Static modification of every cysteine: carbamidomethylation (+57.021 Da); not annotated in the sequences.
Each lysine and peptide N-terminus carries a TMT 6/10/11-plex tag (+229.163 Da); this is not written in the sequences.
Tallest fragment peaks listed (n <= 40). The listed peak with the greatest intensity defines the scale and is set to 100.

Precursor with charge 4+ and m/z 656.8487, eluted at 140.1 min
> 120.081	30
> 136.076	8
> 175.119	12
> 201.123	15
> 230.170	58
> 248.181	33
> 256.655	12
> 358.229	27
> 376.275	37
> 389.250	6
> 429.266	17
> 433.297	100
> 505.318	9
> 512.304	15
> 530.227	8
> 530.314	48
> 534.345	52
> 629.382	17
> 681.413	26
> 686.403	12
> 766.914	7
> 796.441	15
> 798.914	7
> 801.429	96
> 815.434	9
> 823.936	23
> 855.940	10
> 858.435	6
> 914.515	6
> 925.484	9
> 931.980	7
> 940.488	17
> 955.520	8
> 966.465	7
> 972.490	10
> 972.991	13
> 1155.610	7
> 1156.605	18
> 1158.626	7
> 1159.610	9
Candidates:
* QATVGDINTERPGM[Oxidation]LDFTGK (0.98)
Modified residues: oxidation on M14 | Molecular formula: C107[13C]8H188N28[15N]2O37S | Calculated monoisotopic mass: 2623.3681 Da | Mass error: -0.9 ppm | Bond coverage: 14 of 19 | Protein match: Acyl-CoA-binding protein (DBI, P07108) | Residues: 34-53 | Organism: Homo sapiens | Neutral mass: 2623.366 Da | Stretches of unproven order: T9-M14
Assigned peaks: y1 (376.275), y2 (433.297), y3 (534.345), y4 (681.413), y5 (796.441), y12++ (798.914), y13++ (855.940), b1 (358.229), b2 (429.266), b3 (530.314), b4 (629.382), b5 (686.403), b6 (801.429), b7 (914.515), b14++ (858.435), b16++ (972.490), y12-CH4SO++ (766.914), y13-CH4SO++ (823.936), b3-H2O (512.304), internal-TV (201.123), internal-PGM[Oxidation]LD (530.227), imm(F) (120.081), intact tag (230.170), b16++ iso1 (972.991)

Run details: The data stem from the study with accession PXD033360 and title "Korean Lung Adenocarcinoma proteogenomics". Sample origin: Homo sapiens. The sample: material: lung tissue; clinical group: never-smoker lung adenocarcinoma without EGFR or ALK alteration; extract: tryptic peptides, high-pH reversed-phase fraction, global proteome; fraction: 18. The proteins were cleaved with trypsin. MS2 spectra: HCD, acquired on Q Exactive.